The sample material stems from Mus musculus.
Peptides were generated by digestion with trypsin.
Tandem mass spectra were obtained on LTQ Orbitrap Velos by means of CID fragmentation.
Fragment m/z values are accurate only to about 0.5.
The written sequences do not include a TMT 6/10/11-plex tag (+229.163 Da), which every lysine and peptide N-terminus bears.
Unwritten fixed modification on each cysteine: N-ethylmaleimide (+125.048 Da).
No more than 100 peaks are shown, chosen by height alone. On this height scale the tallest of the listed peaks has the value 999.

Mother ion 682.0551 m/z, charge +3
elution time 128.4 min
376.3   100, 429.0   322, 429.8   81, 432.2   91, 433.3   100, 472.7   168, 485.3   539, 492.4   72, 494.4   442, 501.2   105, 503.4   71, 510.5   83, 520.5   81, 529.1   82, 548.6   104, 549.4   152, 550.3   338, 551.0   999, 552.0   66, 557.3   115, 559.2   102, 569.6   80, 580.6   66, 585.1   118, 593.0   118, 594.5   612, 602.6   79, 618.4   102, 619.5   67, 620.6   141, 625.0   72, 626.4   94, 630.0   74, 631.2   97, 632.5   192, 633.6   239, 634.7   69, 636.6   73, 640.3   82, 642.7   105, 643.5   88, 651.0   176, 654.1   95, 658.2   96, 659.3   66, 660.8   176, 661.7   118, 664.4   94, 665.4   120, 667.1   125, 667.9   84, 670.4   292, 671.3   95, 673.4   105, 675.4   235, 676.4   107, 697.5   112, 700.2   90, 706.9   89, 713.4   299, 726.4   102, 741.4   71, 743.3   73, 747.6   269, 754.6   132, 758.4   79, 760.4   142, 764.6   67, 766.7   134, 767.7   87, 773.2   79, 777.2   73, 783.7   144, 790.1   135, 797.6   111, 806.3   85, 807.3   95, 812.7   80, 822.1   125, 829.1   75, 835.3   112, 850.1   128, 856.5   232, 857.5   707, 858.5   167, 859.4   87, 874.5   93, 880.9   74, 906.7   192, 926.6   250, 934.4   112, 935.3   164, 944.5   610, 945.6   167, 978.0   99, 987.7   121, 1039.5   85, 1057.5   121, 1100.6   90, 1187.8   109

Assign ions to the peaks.
y4 (432.2) | y5 (503.4) | y6 (632.5) | y7 (760.4) | y8 (857.5) | y8^2 (429.0) | y9 (944.5) | y10 (1057.5) | y12^2 (636.6) | y14^2 (766.7) | b3 (626.4) | b5 (874.5) | b6 (987.7) | b6^2 (494.4) | b7 (1100.6) | b7^2 (551.0) | b8 (1187.8) | b8^2 (594.5) | b10^2 (706.9) | y7-NH3 (743.3) | a2 (485.3) | y8 iso1 (858.5) | y9 iso1 (945.6)

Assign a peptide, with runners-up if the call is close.
WPIFTLLSPQEAGSIR
Match probability: 0.99

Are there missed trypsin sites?
Zero.

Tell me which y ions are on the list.
y4, y5, y6, y7, y8, y9, y10, y12 and y14.

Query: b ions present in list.
b3, b5, b6, b7, b8 and b10.

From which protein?
RCC1 and BTB domain-containing protein 1 (Rcbtb1, Q6NXM2), residues 7 to 22.